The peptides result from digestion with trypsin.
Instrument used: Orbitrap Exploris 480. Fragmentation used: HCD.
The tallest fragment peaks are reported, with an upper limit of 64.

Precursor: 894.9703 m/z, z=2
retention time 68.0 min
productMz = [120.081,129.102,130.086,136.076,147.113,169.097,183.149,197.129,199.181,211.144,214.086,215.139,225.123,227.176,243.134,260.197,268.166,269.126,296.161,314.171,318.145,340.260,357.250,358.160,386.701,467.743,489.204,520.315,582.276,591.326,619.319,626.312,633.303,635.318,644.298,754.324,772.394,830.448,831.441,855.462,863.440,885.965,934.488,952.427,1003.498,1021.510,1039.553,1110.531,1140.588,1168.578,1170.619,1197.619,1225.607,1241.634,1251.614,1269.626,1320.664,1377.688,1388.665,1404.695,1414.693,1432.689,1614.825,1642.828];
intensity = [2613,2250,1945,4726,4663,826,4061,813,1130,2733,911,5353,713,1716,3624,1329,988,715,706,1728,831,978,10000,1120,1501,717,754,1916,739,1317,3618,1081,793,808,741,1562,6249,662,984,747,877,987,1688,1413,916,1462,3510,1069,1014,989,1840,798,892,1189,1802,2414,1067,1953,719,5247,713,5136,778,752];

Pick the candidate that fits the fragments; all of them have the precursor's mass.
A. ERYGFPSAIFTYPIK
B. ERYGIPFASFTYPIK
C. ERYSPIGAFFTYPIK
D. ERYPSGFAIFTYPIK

ERYGIPFASFTYPIK, choice B. Matched b and y ions by option: 11 for A, 16 for B, 12 for C and 12 for D.

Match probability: 0.99
Labelled peaks:
120.081	imm F
129.102	y1-H2O
130.086	y1-NH3
136.076	imm Y
147.113	y1
183.149	int IP-CO
211.144	int IP
260.197	y2
268.166	int GIP
269.126	b2-NH3
357.250	y3
467.743	b8 2+
489.204	b4-NH3
520.315	y4
591.326	a5
619.319	b5
626.312	b11-H2O 2+
635.318	b11 2+
830.448	y14 2+
855.462	y7
863.440	b7
885.965	parent-H2O 2+
1003.498	b9-H2O
1021.510	b9
1140.588	a10
1168.578	b10
1170.619	y10
1241.634	a11
1251.614	b11-H2O
1269.626	b11
1404.695	a12
1432.689	b12
1614.825	a14
1642.828	b14